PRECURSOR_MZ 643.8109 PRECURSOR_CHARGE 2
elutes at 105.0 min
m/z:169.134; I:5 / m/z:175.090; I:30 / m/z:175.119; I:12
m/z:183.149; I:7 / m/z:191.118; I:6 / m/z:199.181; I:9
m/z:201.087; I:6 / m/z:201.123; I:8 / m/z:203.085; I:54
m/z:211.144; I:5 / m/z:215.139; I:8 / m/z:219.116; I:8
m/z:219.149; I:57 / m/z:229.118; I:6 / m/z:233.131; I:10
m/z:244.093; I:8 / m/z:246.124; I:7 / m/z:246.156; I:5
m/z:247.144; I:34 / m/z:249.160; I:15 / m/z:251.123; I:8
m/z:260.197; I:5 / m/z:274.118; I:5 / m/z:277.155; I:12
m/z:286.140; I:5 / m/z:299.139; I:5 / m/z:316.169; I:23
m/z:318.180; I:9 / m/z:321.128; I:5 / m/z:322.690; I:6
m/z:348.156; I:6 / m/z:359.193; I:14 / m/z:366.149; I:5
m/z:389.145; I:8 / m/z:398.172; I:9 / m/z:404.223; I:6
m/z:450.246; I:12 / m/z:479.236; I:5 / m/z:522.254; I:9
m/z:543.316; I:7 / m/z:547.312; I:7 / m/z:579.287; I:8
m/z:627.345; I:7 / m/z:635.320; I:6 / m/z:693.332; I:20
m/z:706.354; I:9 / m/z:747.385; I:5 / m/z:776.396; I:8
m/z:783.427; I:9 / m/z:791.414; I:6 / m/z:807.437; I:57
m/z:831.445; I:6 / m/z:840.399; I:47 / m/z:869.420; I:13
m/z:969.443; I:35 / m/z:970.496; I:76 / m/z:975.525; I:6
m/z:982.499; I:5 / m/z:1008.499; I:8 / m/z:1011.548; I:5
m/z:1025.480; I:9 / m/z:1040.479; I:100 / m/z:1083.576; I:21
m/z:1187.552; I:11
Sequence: VFAEFNEGFAR
Confidence: confident, 99%
Other possibilities: none
Bonds covered: 9 of 10 | Source protein: Glycogen synthase (glgA, O66935) | Protein positions: 340-350 | Taxon: Aquifex aeolicus | Observed mass: 1285.607 Da | Order not shown by the fragments: G8-F9
Explained peaks: 1040.48 is y9 | 219.15 is a2 | 840.40 is y7 | 969.44 is y8 | 247.14 is b2 | 693.33 is y6 | 175.12 is y1 | 450.25 is y4 | 1187.55 is y10 | 318.18 is b3 | 579.29 is y5 | 348.16 is int FAE | 246.16 is y2
Probable co-eluting peptide: AMIYYPLTTGR/2 at m/z 643.33, with 203.09 is b2 | 316.17 is b3 | 479.24 is b4 | 807.44 is y7 | 970.50 is y8 | 1083.58 is y9

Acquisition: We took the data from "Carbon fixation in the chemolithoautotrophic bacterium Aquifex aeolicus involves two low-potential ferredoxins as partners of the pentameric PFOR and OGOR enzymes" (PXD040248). Sample source (organism): Aquifex aeolicus. Cleavage enzyme: trypsin. Fragmentation was carried out by HCD, with Q Exactive as the instrument.